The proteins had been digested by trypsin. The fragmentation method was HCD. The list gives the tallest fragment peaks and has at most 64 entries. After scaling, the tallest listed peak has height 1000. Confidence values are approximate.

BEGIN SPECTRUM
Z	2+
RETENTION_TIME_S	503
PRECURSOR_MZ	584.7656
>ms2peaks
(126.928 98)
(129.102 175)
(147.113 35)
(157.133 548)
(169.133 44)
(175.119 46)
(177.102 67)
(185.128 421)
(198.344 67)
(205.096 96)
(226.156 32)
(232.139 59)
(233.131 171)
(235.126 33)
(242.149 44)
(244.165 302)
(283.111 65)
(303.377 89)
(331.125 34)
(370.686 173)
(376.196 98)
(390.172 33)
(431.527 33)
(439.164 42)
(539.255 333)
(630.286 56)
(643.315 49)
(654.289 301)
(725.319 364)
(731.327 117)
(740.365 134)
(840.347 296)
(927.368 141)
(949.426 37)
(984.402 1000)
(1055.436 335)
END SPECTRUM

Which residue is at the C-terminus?
R (arginine).

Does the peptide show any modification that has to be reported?
No.

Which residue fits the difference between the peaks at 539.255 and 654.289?
A residue mass of 115.027, that of aspartate (D), matches the observed gap of 115.034.

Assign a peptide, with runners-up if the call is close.
1) LAGSDADYSNR	99%

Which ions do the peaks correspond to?
157.133 a2, 175.119 y1, 185.128 b2, 242.149 b3, 331.125 int AGSD, 376.196 y3, 539.255 y4, 654.289 y5, 725.319 y6, 840.347 y7, 927.368 y8, 984.402 y9, 1055.436 y10

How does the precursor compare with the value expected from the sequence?
Calc. m/z 584.7651, error +0.9 ppm.

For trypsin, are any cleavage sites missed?
None present.

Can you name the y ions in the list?
y1, y3, y4, y5, y6, y7, y8, y9 and y10.

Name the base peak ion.
That's y9 at m/z 984.402, in other words the last 9 residues (GSDADYSNR), charge 1+.